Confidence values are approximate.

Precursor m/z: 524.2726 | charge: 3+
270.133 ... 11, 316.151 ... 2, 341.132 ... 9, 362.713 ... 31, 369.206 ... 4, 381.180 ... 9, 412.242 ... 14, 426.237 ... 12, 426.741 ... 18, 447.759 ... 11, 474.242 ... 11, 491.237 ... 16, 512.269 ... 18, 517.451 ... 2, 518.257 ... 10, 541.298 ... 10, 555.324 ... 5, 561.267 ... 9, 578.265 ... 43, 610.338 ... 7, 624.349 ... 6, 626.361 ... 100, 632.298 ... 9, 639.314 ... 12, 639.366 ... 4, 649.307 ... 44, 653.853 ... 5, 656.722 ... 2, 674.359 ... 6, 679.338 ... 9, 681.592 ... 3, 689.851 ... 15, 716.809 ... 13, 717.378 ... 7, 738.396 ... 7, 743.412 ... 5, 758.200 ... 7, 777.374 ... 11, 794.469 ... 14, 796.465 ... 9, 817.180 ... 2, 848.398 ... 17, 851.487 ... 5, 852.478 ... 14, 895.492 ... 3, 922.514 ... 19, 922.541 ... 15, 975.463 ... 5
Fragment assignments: 316.151 (y6-H2O 2+), 426.237 (b9 2+), 491.237 (y4), 578.265 (y5), 626.361 (b6), 649.307 (y6), 689.851 (b15-H2O 2+), 777.374 (y8), 848.398 (y9), 851.487 (b9), 922.514 (b10)
Best hit: AVRDALPAGAASGMQR 90%
Monoisotopic mass: 1569.8046 Da; Error: -5.5 ppm; Bonds covered: 7 of 15; Source protein: HMG box domain-containing protein (CHLRE_17g702650v5, A0A2K3CP12); Location: 263-278; Species: Chlamydomonas reinhardtii

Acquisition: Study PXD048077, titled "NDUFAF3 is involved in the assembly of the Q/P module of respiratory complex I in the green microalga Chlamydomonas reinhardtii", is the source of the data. The sample is from Chlamydomonas reinhardtii. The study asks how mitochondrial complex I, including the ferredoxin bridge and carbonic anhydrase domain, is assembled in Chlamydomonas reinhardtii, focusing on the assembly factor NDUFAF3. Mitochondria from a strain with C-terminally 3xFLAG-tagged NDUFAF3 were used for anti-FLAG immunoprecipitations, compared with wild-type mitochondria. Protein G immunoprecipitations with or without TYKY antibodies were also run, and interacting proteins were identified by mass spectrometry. The sample: material: purified mitochondria; extract: immunoprecipitation eluate. Peptides were generated by digestion with trypsin. The mass spectrometer used for acquisition was Q Exactive.